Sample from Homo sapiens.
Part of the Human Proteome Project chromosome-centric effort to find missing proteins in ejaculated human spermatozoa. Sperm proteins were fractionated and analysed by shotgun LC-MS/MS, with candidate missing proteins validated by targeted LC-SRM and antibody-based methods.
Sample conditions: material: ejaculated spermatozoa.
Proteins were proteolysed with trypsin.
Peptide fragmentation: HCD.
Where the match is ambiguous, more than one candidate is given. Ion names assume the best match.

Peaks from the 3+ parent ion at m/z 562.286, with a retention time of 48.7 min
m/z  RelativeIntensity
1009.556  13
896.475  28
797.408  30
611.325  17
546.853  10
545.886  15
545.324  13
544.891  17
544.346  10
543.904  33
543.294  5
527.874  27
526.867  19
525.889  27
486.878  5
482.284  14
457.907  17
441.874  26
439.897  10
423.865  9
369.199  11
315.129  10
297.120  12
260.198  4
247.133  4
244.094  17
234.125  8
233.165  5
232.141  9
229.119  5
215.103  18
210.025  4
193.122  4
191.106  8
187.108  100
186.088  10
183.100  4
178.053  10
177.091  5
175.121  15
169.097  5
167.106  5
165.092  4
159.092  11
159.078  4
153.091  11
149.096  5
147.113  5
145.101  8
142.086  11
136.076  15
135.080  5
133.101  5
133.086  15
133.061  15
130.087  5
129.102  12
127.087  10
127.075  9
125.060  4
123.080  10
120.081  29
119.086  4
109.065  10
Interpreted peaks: [(120.08, "immonium F"), (159.09, "immonium W"), (175.12, "y(1)+"), (187.11, "a(2)+"), (215.10, "b(2)+"), (232.14, "y(2)+"), (297.12, "internal EAN-H2O"), (315.13, "internal EAN"), (369.20, "y(3)+"), (482.28, "y(4)+"), (611.33, "y(5)+"), (797.41, "y(6)+"), (896.48, "y(7)+"), (1009.56, "y(8)+")]
Candidates: {"DVEANFIVWEIHGR": "very high, 99%"}
Modifications: none
Calculated monoisotopic mass: 1683.8369 Da
Source protein: Cation channel sperm-associated auxiliary subunit epsilon (CATSPERE, Q5SY80)
Location: 777-790
Observed mass: 1683.836 Da